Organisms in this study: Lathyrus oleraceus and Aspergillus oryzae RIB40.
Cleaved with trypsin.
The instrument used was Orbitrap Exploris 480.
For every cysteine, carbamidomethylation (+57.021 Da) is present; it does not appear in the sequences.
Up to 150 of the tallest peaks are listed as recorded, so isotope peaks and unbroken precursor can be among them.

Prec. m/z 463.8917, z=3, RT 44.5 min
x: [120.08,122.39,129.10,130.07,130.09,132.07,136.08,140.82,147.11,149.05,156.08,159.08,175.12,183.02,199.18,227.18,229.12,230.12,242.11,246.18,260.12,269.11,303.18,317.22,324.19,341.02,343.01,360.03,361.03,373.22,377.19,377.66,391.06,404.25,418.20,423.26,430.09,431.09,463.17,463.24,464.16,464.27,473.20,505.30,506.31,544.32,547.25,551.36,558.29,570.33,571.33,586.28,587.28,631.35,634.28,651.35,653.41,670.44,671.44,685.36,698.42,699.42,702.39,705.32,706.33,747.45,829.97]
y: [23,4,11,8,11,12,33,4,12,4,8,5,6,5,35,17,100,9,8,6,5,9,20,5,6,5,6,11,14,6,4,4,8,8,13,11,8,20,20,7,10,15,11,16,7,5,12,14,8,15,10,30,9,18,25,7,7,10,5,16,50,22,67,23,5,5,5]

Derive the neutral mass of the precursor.
(m/z − 1.00728) × 3 = 1388.653 Da.

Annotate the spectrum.
175.12 y1; 303.18 y3; 418.20 y4; 547.25 y5; 634.28 y6; 705.32 y7; 269.11 b2; 473.20 b4; 586.28 b5; 685.36 b6; 558.29 a5; 120.08 imm(F); 587.28 b5 iso1

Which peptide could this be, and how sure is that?
HMFGLVASEDAGR
Match probability: 99%